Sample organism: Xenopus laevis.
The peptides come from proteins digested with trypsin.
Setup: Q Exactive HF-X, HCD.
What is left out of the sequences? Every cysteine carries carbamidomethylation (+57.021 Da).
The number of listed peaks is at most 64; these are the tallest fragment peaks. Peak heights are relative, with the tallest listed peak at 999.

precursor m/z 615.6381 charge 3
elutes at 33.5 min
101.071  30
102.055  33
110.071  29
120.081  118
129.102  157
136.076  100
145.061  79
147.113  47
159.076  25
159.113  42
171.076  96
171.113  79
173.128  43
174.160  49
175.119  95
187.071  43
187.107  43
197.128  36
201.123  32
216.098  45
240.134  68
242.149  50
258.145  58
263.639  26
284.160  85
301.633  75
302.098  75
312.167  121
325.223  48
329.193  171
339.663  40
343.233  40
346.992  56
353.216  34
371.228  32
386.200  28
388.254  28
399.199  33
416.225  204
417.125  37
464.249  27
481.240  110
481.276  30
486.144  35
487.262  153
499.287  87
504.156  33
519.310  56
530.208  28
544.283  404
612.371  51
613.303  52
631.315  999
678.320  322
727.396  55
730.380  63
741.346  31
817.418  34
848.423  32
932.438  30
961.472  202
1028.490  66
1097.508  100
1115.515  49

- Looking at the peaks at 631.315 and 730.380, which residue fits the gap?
  The gap amounts to 99.065; the matching residue is valine (V) at residue mass 99.068.

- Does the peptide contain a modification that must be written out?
  No.

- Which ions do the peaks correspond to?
  175.119 y1 +R; 329.193 y3 +PG; 416.225 y4 +S; 487.262 y5 +A; 544.283 y6 +G; 631.315 y7 +S; 730.380 y8 +V; 817.418 y9 +S; 932.438 y10 +D; 171.113 b2 +LG; 258.145 b3 +S; 371.228 b4 +I; 499.287 b5 +Q; 612.371 b6 +I; 727.396 b7 +D; 1028.490 b10 +GED; 1115.515 b11 +S; 312.167 y3-NH3; 399.199 y4-NH3; 263.639 y6-H2O++; 613.303 y7-H2O; 240.134 b3-H2O; 353.216 b4-H2O; 481.276 b5-H2O; 1097.508 b11-H2O; 343.233 a4; 145.061 internal GS; 159.076 internal AS; 159.113 internal SV-CO; 173.128 internal SI-CO; 187.071 internal GE; 187.107 internal SV; 201.123 internal SI; 216.098 internal SGA; 242.149 internal IQ; 302.098 internal DGE; 386.200 internal GSIQ; 417.125 internal DGED; 101.071 immonium Q; 102.055 immonium E

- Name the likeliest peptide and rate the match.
  LGSIQIDGEDSVSGASPGR
Confidence: confident, 99%

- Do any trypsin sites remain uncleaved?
  It has none.

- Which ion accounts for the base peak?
  The ion y7 accounts for m/z 631.315: the last 7 residues (SGASPGR), charge 1+.